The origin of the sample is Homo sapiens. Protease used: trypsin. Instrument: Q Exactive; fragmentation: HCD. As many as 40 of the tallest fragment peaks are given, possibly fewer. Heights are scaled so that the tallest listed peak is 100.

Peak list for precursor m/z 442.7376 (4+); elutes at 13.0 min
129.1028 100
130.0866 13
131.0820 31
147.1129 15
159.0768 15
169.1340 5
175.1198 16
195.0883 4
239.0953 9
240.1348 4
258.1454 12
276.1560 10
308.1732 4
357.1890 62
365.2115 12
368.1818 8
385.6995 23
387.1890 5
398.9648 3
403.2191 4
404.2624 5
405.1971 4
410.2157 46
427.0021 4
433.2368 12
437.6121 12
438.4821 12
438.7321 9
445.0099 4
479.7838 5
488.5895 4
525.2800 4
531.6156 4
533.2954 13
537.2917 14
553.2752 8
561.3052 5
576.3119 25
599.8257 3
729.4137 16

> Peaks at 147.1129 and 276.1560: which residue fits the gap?
A residue mass of 129.0426, that of glutamate (E), matches the observed gap of 129.0431.

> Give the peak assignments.
147.1129,y1
276.1560,y2
405.1971,y3
533.2954,y4
729.4137,y6
365.2115,y6++
479.7838,y8++
537.2917,y13+++
403.2191,y13++++
159.0768,b2
553.2752,b5
129.1028,y1-H2O
130.0866,y1-NH3
258.1454,y2-H2O
387.1890,y3-H2O
308.1732,y5-NH3++
599.8257,y10-NH3++
131.0820,a2
525.2800,a5
438.4821,parent-NH3++++
438.7321,parent-NH3++++ isotope

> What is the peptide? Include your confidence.
SAKEHQETKPVKEEK (confidence 0.99)